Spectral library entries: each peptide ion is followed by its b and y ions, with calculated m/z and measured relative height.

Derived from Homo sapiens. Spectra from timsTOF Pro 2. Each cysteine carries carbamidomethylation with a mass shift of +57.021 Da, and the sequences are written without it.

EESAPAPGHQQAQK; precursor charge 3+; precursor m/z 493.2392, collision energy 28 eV
    259.092(356) <b2>
    346.208(175) <y3>
    447.233(999) <y8^2>
    474.267(212) <y4>
    482.752(475) <y9^2>
    531.278(887) <y10^2>
    566.797(699) <y11^2>
    602.273(237) <b12^2>
    602.326(244) <y5>
    610.313(612) <y12^2>
    739.385(368) <y6>
    796.406(868) <y7>
    893.459(687) <y8>
    964.496(194) <y9>

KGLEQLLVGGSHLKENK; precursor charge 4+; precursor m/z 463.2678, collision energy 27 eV
    261.156(155) <y2>
    299.208(85) <b3>
    384.722(226) <y6^2>
    390.198(120) <y3>
    391.742(29) <b7^2>
    428.238(202) <y7^2>
    428.250(224) <b4>
    456.749(170) <y8^2>
    485.259(903) <y9^2>
    518.293(244) <y4>
    534.793(967) <y10^2>
    556.309(695) <b5>
    591.336(222) <y11^2>
    631.377(79) <y5>
    647.878(51) <y12^2>
    669.393(999) <b6>
    768.436(163) <y6>
    782.477(231) <b7>
    855.468(96) <y7>
    881.545(33) <b8>
    912.490(122) <y8>
    969.511(287) <y9>
    1068.580(99) <y10>

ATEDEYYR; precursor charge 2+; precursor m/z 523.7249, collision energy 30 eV
    338.182(226) <y2>
    417.162(123) <b4>
    501.246(342) <y3>
    546.204(89) <b5>
    630.288(479) <y4>
    745.315(736) <y5>
    874.358(999) <y6>
    975.405(267) <y7>

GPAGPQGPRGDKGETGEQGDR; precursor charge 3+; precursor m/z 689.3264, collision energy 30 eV
    347.167(677) <y3>
    475.226(208) <y4>
    508.251(406) <b6>
    538.752(677) <y10^2>
    565.273(333) <b7>
    588.299(791) <b13^2>
    624.776(635) <y12^2>
    652.821(853) <b14^2>
    661.290(562) <y6>
    703.345(853) <b15^2>
    751.353(593) <y14^2>
    762.338(541) <y7>
    779.864(801) <y15^2>
    796.377(801) <b17^2>
    843.893(999) <y16^2>
    892.420(801) <y17^2>
    920.930(468) <y18^2>
    946.430(728) <b20^2>
    948.402(416) <y9>
    956.449(687) <y19^2>
    990.475(239) <b11>
    1076.497(250) <y10>
    1191.524(437) <y11>

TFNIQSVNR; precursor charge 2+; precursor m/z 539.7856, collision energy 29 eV
    249.123(162) <b2>
    289.162(256) <y2>
    363.166(399) <b3>
    388.230(191) <y3>
    475.262(412) <y4>
    476.250(272) <b4>
    603.321(532) <y5>
    604.309(172) <b5>
    691.341(201) <b6>
    716.405(999) <y6>
    790.409(84) <b7>
    830.448(996) <y7>
    977.516(198) <y8>

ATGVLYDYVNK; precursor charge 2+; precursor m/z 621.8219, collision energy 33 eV
    261.156(370) <y2>
    329.182(289) <b4>
    360.224(310) <y3>
    442.266(327) <b5>
    523.287(409) <y4>
    605.329(207) <b6>
    638.314(254) <y5>
    720.356(293) <b7>
    801.378(999) <y6>
    883.420(177) <b8>
    914.462(952) <y7>
    1013.530(228) <y8>
    1070.552(599) <y9>

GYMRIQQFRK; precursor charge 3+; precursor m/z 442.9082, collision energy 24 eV
    488.296(516) <y7^2>
    508.234(458) <b4>
    553.816(999) <y8^2>
    578.341(766) <y4>
    590.806(383) <b9^2>
    635.348(608) <y9^2>
    749.376(216) <b6>
    819.484(508) <y6>

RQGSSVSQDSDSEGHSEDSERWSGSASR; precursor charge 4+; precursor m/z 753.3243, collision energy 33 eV
    342.188(234) <b3>
    516.253(257) <b5>
    561.768(999) <y10^2>
    615.321(223) <b6>
    617.768(451) <b12^2>
    683.803(542) <y12^2>
    702.353(257) <b7>
    750.353(337) <y7>
    779.330(400) <b15^2>
    824.359(537) <y15^2>
    932.396(428) <y17^2>
    945.438(588) <b9>
    989.910(668) <y18^2>
    1033.426(400) <y19^2>
    1090.939(382) <y20^2>
    1154.969(240) <y21^2>

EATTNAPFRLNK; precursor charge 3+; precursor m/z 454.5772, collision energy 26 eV
    302.135(411) <b3>
    339.208(362) <y5^2>
    374.240(337) <y3>
    387.735(600) <y6^2>
    423.253(398) <y7^2>
    480.275(472) <y8^2>
    530.341(208) <y4>
    530.799(699) <y9^2>
    581.322(135) <y10^2>
    677.409(472) <y5>
    774.462(999) <y6>
    845.499(435) <y7>
    959.542(233) <y8>
    1060.590(343) <y9>

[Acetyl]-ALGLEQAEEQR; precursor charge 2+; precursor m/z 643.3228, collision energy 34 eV
    227.139(430) <b2>
    284.160(631) <b3>
    303.178(745) <y2>
    397.245(421) <b4>
    432.220(736) <y3>
    526.287(859) <b5>
    561.263(535) <y4>
    632.300(561) <y5>
    725.383(263) <b7>
    760.358(999) <y6>
    889.401(579) <y7>
    1002.485(683) <y8>
    1059.506(570) <y9>

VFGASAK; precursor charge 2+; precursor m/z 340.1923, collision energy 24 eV
    218.150(167) <y2>
    304.166(223) <b3>
    305.182(349) <y3>
    375.203(339) <b4>
    376.219(386) <y4>
    433.241(651) <y5>
    580.309(999) <y6>